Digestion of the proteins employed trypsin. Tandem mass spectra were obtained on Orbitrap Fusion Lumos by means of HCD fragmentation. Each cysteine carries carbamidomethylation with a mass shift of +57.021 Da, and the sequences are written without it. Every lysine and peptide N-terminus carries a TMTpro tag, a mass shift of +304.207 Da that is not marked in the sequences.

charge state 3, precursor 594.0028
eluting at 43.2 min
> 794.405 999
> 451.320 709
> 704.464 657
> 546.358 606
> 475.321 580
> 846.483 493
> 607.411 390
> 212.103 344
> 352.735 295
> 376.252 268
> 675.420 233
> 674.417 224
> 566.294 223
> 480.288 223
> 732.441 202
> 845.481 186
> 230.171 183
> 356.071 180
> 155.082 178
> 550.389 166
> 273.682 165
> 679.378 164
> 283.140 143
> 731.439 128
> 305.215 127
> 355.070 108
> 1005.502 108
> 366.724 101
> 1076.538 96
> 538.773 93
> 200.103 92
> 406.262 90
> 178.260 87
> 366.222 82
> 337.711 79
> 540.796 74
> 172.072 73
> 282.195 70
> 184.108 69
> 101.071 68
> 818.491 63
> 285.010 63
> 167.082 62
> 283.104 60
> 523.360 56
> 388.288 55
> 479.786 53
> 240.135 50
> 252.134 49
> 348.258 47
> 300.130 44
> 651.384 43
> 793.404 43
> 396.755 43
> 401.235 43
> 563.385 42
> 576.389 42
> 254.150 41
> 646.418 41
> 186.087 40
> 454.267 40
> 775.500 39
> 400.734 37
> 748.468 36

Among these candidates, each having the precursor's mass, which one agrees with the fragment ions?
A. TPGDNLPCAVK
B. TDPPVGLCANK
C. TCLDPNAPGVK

Option C, TCLDPNAPGVK. Tally of matched b and y ions: 3 for A, 2 for B and 12 for C.

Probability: 0.99
Explained peaks:
PGV internal 254.150
PNA internal 283.140
whole tag 305.215
y4^2+ 352.735
b1 406.262
y1 451.320
y2 550.389
b2 566.294
y3 607.411
a3 651.384
b3 679.378
y4 704.464
y5 775.500
b4 794.405
b6 1005.502
b7 1076.538